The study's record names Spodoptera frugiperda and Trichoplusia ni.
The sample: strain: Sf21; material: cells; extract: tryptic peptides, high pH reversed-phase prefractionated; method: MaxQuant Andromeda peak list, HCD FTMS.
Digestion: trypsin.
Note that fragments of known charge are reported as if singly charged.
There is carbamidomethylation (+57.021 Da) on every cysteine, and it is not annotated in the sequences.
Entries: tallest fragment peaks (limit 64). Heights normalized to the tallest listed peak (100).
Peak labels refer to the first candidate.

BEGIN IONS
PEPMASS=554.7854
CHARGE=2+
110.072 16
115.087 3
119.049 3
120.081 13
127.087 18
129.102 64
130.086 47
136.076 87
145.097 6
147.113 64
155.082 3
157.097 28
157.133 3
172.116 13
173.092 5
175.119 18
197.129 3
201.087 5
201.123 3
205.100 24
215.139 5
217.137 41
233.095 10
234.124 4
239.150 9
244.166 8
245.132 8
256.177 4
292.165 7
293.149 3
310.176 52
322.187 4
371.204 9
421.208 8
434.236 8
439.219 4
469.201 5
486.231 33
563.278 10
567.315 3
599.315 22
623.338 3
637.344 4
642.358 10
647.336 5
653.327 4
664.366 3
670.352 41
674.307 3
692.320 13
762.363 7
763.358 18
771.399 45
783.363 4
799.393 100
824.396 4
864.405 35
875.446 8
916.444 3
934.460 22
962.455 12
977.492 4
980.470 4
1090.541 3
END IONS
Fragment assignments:
mz,ion
147.113,y1+ +K
310.176,y2+ +Y
439.219,y3+ +E
623.338,y5+ +LA
256.177,b2+ +VR
371.204,b3+ +D
486.231,b4+ +D
599.315,b5+ +L
670.352,b6+ +A
799.393,b7+ +E
962.455,b8+ +Y
129.102,y1-H2O+
130.086,y1-NH3+
292.165,y2-H2O+
293.149,y2-NH3+
421.208,y3-H2O+
239.150,b2-NH3+
469.201,b4-NH3+
653.327,b6-NH3+
642.358,a6+
771.399,a7+
934.460,a8+
173.092,internal-AE-CO
201.087,internal-AE
136.076,imm(Y)
Candidate sequences:
1. VRDDLAEYK, 99%
PTMs: none | Formula: C48H77N13O17 | Precursor mass error: +0.2 ppm | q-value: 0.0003 | Observed mass: 1107.556 Da